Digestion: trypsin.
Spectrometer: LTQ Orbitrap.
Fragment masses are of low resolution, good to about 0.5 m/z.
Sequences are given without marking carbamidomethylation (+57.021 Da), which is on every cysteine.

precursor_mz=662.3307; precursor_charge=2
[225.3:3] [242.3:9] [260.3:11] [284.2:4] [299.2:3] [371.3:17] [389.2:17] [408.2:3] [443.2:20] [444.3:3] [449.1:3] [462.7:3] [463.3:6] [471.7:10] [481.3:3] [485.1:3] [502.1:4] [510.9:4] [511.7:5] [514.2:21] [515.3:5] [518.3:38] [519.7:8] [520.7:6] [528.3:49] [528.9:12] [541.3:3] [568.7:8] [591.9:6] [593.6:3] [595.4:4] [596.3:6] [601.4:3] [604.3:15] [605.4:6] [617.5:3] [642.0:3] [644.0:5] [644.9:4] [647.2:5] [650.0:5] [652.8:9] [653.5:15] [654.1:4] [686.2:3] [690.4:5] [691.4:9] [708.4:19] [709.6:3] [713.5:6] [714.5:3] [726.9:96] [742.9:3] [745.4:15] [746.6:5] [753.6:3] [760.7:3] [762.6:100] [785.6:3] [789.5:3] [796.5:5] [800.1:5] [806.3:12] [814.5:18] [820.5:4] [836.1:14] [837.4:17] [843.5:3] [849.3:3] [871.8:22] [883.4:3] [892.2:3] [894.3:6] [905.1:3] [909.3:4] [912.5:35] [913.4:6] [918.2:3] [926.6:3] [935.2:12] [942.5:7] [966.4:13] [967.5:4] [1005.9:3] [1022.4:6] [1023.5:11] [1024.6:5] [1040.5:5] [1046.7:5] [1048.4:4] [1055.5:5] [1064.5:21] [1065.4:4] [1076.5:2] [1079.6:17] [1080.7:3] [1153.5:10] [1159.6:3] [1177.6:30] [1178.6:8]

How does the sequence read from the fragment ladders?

The uncharged mass of the precursor at m/z 662.3307 (2+) is 1322.647 Da.

y series, read from the C-terminus, beginning at water plus a proton (19.018):
y2 260.3: +241.3 = a mass that would fit K/Q + L/I
y3 389.2: +128.9 = E
y4 518.3: +129.1 = E
y6 745.4: +227.1 = a mass that would fit A + R, or K/Q + V, or L/I + N
y(n) 912.5: +167.1 = an open gap
y(n) 1040.5: +128.0 = K/Q
y(n) 1153.5: +113.0 = L/I
Spacing between the final y ion and MH+: 170.2 = a mass that would fit A + V, or G + L/I

From the N-terminus, the b series, with one proton (1.007) as its origin:
b(n) 284.2: +283.2 = a mass that would fit P + W
b(n) 806.3: +522.1 = an open gap
b(n) 1064.5: +258.2 = perhaps E + E
b(n) 1177.6: +113.1 = L/I
From the last b ion to the whole peptide (MH+, less water): 128.0 = K/Q

From these steps alone: [170.2]L(K/Q)[167.1][227.1]EEL(K/Q). Read L as L or I.

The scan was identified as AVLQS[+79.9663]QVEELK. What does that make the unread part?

Gap 170.2 -> AV (170.106)
Gap 167.1 -> S[+79.9663] (166.998)
Gap 227.1 -> QV (227.127)
Whole peptide: calculated 1322.648 Da, measured 1322.647.

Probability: 99%
Fragment ions: 528.3 y(9)-H3PO4++, 518.3 y(4)+, 912.5 y(7)+, 1177.6 b(10)+, 1064.5 b(9)+, 708.4 b(7)-H3PO4+, 814.5 y(7)-H3PO4+, 1079.6 b(10)-H3PO4+, 837.4 b(8)-H3PO4+, 371.3 y(3)-H2O+, 389.2 y(3)+, 745.4 y(6)+, 653.5 precursor-H2O++, 966.4 b(9)-H3PO4+, 806.3 b(7)+, 1023.5 y(8)-NH3+, 260.3 y(2)+, 1153.5 y(9)+, 242.3 y(2)-H2O+, 1178.6 b(10)+ isotope, 942.5 y(8)-H3PO4+, 913.4 y(7)+ isotope, 1055.5 y(9)-H3PO4+, 1024.6 y(8)-NH3+ isotope, 1040.5 y(8)+, 967.5 b(9)-H3PO4+ isotope, 1065.4 b(9)+ isotope, 284.2 b(3)+, 1159.6 b(10)-H2O+, 1080.7 b(10)-H3PO4+ isotope, 481.3 b(5)-H3PO4+